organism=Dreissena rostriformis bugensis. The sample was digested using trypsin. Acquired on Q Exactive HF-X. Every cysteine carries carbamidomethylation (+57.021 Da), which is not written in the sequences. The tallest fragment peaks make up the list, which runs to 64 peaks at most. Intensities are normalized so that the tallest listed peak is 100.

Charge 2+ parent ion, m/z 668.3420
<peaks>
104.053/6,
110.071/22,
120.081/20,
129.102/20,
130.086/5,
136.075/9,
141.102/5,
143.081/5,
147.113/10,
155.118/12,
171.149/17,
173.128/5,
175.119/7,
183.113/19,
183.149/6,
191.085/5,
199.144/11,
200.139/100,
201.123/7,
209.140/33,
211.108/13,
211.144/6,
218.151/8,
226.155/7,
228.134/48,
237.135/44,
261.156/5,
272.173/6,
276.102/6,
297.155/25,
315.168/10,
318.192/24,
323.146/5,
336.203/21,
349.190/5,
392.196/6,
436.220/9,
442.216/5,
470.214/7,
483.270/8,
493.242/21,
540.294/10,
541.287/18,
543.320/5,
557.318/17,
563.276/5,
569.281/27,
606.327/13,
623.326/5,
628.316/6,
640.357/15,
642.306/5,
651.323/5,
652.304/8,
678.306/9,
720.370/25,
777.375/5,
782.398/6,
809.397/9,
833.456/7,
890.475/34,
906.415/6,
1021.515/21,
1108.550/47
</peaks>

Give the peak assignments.
y1 +K at 147.113, y2 +A at 218.151, y3 +M at 349.190, y4 +S at 436.220, y5 +G at 493.242, y6 +L at 606.327, y7 +N at 720.370, y8 +I at 833.456, y9 +G at 890.475, y10 +M at 1021.515, y11 +S at 1108.550, b2 +NL at 228.134, b3 +S at 315.168, y1-18 at 129.102, y1-17 at 130.086, y2-17 at 201.123, b2-17 at 211.108, b3-18 at 297.155, a2 at 200.139, int(SMG) at 276.102, imm. M at 104.053

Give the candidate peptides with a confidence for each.
NLSMGINLGSMAK, 0.99

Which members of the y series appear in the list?
y1, y2, y3, y4, y5, y6, y7, y8, y9, y10 and y11.